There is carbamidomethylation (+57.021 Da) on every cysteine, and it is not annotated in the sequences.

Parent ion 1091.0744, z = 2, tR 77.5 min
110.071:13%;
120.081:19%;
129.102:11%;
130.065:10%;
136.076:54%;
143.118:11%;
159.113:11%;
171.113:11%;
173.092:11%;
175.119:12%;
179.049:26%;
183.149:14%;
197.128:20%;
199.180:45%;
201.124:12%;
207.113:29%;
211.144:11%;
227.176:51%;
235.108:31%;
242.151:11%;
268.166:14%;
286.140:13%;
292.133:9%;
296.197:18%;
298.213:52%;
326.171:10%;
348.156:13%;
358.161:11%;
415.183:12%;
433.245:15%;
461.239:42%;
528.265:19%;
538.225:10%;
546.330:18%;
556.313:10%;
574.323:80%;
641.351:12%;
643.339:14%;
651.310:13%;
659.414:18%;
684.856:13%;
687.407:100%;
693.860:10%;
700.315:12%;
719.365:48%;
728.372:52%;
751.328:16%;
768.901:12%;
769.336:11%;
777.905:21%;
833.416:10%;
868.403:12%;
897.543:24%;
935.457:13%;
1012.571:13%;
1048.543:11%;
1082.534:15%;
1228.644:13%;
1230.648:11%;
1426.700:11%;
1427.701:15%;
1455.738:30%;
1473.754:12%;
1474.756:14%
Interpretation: IPSYILPIDTDGTSVLTAYAA
Certainty: 0.90
Also possible: none
PTMs: none | Formula: C100H157N21O33 | Monoisotopic mass: 2180.1253 Da | Mass error: +4.1 ppm | Observed mass: 2180.134 Da | Peptide ends: one end was not made by the enzyme
Peak labels:
b2	211.144
b4	461.239
b5	574.323
b6	687.407
b8	897.543
b9	1012.571
b11	1228.644
b14	1473.754
b5-H2O	556.313
b14-H2O	1455.738
a2	183.149
a4	433.245
a5	546.330
a6	659.414
internal-PID	326.171
internal-PSY	348.156
immonium Y	136.076
b14 isotope	1474.756

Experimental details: Digested with trypsin. How were the spectra acquired? On Orbitrap Exploris 480, using HCD.